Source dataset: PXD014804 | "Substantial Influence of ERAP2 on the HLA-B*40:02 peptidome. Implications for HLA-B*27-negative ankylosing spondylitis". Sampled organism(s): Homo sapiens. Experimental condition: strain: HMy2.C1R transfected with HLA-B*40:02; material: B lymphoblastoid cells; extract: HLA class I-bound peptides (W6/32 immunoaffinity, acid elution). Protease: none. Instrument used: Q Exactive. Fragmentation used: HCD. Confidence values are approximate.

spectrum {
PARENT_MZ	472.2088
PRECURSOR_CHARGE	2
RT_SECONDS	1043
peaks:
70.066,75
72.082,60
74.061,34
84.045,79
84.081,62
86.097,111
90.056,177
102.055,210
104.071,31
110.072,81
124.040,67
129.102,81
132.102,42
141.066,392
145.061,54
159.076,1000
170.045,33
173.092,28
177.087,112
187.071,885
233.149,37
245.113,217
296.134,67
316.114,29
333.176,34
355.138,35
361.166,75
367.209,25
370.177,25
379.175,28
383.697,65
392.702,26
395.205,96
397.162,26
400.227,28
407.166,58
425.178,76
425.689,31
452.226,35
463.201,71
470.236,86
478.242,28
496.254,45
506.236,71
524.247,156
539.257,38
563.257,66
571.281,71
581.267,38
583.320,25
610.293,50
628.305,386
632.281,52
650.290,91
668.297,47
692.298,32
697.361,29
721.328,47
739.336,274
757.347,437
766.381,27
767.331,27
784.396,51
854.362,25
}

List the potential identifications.
GEEGTHVGSA
Confidence: 0.99

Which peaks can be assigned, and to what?
y1 90.056, y2 177.087, y4 333.176, y5 470.236, y6 571.281, y7 628.305, y8 757.347, y8^2 379.175, b2 187.071, b3 316.114, b8 767.331, b9 854.362, y5-H2O 452.226, y7-H2O 610.293, y8-H2O 739.336, b7-H2O 692.298, a2 159.076, p-H2O^2 463.201, int GS 145.061, int GTH 296.134, int GTHV 395.205, int EGTH 425.178, V immonium 72.082, T immonium 74.061, E-H2O immonium 84.045, E immonium 102.055, H immonium 110.072

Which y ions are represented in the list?
y1, y2, y4, y5, y6, y7 and y8.

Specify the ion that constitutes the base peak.
It is a2 at m/z 159.076: the first 2 residues (GE), charge 1+, minus CO.

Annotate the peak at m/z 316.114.
m/z 316.114 = b3; the first 3 residues (GEE), charge 1+.